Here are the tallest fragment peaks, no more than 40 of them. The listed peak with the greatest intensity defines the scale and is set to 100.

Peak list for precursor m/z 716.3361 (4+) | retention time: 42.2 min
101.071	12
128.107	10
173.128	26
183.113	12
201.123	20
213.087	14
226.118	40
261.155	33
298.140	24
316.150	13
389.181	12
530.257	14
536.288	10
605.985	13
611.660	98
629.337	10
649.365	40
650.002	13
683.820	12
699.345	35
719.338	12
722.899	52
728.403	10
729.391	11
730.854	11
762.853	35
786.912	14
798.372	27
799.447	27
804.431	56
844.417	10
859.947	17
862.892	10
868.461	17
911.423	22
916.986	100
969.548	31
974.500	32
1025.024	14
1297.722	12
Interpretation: VLHDAYPDLNEASAFDM(+15.99)IDKAPEER
Match probability: 90%
Elemental formula: C124H188N32O44S
Monoisotopic mass: 2861.3178 Da
Cleavages seen: 11 of 24
Protein's organism: Streptomyces albidoflavus
Residues whose order the peaks leave open: V1-A5, P7-D8, L9-N10, F15-I18, K20-A21, P22-R25
Marked peaks: 298.14 (int(APE)), 530.26 (y4), 536.29 (b5), 683.82 (y11^2), 699.35 (b6), 719.34 (y12^2), 729.39 (y6), 730.85 (y13-CH4SO^2), 762.85 (y13^2), 798.37 (y14^2), 844.42 (y7), 862.89 (y15^2), 911.42 (b8)
Likely co-fragmented peptide: VTDPQYFGTGLGIAVRPDNK (3+, m/z 716.71): 201.12 (b2), 261.16 (y2), 316.15 (b3), 629.34 (y5), 728.40 (y6), 799.45 (y7), 969.55 (y9), 1297.72 (y13)

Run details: The digestion used trypsin. Spectra from Orbitrap Exploris 480, fragmentation method HCD.